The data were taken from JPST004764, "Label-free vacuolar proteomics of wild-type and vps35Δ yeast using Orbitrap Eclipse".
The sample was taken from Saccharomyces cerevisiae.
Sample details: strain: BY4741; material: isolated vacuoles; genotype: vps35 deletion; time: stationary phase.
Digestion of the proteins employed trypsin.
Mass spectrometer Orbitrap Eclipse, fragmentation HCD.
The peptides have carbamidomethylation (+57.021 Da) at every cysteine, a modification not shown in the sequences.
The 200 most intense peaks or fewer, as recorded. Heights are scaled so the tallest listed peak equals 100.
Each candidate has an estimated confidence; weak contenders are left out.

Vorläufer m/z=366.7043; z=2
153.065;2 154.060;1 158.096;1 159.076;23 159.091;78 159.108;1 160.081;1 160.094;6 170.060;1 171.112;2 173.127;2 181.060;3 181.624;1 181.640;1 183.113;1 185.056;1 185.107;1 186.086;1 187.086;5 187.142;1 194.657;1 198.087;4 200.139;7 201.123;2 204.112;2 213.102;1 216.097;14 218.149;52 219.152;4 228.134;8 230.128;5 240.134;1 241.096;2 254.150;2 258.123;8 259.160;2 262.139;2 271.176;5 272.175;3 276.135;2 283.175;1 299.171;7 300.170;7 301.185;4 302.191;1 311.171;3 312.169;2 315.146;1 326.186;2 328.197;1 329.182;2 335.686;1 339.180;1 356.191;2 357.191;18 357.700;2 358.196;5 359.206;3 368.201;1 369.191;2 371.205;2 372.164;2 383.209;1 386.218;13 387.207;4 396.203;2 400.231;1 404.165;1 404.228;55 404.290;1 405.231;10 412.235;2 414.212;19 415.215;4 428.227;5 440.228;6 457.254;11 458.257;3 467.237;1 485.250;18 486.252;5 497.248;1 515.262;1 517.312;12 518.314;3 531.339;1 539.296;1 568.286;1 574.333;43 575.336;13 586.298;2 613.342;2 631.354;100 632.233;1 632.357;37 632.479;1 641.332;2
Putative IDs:
1. TGGLWAK, 99%
PTMs: none
Chemical formula: C34H53N9O9
Theoretical neutral mass: 731.3966 Da
Explained intensity: 82%
Backbone bonds with an ion: 6 of 6
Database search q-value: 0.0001
Observed mass: 731.394 Da
Residues whose order the peaks leave open: none
Marked peaks: 159.076 is b2 | 159.091 is imm. W | 160.081 is b2+i | 160.094 is imm. W+i | 171.112 is int GL | 198.087 is b3-18 | 200.139 is y2-18 | 201.123 is y2-17 | 216.097 is b3 | 218.149 is y2 | 219.152 is y2+i | 228.134 is int GGL | 230.128 is int WA-28 | 258.123 is int WA | 259.160 is y4(2+) | 272.175 is int LW-28 | 300.170 is int LW | 301.185 is a4 | 302.191 is a4+i | 311.171 is b4-18 | 329.182 is b4 | 357.191 is int GLW | 357.700 is parent-18(2+) | 358.196 is int GLW+i | 371.205 is int LWA | 386.218 is y3-18 | 404.228 is y3 | 405.231 is y3+i | 414.212 is int GGLW | 415.215 is int GGLW+i | 428.227 is int GLWA | 497.248 is b5-18 | 515.262 is b5 | 517.312 is y4 | 518.314 is y4+i | 568.286 is b6-18 | 574.333 is y5 | 575.336 is y5+i | 586.298 is b6 | 631.354 is y6 | 632.357 is y6+i